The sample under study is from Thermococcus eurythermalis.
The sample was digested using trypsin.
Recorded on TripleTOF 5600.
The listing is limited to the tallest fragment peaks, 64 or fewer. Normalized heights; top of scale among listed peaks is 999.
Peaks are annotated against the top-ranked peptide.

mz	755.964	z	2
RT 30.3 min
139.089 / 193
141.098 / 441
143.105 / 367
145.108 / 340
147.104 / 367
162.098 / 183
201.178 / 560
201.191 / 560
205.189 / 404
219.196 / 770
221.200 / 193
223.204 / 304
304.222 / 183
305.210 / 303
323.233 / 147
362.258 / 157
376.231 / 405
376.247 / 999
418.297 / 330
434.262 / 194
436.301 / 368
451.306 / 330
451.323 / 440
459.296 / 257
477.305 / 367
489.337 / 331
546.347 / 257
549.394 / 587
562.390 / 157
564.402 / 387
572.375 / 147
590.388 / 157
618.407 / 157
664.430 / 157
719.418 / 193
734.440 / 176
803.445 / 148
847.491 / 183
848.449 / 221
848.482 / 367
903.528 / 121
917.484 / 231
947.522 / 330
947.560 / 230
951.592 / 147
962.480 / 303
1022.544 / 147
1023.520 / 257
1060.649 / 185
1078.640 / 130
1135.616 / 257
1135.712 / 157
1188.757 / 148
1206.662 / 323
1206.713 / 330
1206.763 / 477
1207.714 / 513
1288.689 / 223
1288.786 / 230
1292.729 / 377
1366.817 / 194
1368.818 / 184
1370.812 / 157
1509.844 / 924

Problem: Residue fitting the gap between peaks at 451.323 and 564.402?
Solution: Gap 113.079: leucine or isoleucine (L/I), residue mass 113.084.

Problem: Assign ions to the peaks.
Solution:
451.323: y1
564.402: y2
1135.712: y7
376.247: b1
477.305: b2
590.388: b3
719.418: b4
848.482: b5
947.522: b6
1060.649: b7
903.528: y5-18
459.296: b2-18
572.375: b3-18
562.390: a3
305.210: cleaved tag

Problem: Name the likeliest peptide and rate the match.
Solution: [+304.2054]-ATLEEVLK[+304.2054] (prob. 99%)

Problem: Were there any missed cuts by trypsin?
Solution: No missed sites.

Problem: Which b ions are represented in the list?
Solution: b1, b2, b3, b4, b5, b6 and b7.

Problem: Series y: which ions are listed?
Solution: y1, y2 and y7.